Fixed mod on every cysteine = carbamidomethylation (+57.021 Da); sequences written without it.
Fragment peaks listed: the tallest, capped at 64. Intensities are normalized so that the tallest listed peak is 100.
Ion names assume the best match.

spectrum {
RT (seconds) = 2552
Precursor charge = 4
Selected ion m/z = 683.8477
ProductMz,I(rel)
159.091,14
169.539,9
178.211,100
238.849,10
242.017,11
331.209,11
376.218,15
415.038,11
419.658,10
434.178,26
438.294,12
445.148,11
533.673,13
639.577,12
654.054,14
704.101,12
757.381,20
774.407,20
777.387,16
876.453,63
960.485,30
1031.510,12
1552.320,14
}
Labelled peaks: 376.218 -> y4, 774.407 -> y8, 960.485 -> y9 +W, 777.387 -> b6, 876.453 -> b7 +V, 757.381 -> y8-NH3, 159.091 -> imm W
Plausible peptides:
1. TQRYDLVIAGGGPSGSAAAWQAAQTGAK [0.60]
2. another sequence or form [0.40]
Neutral mass: 2731.362 Da

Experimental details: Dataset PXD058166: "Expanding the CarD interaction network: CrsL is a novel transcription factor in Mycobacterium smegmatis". Material from Mycolicibacterium smegmatis was analysed. Experimental condition: material: cells; genotype: wild type (untagged); time: exponential phase (6 h); medium: Middlebrook 7H9 with 0.2% glycerol and 0.05% Tween 80; extract: anti-FLAG immunoprecipitation eluate. Proteins were proteolysed with trypsin. Instrument used: Orbitrap Fusion Lumos. Fragmentation used: HCD.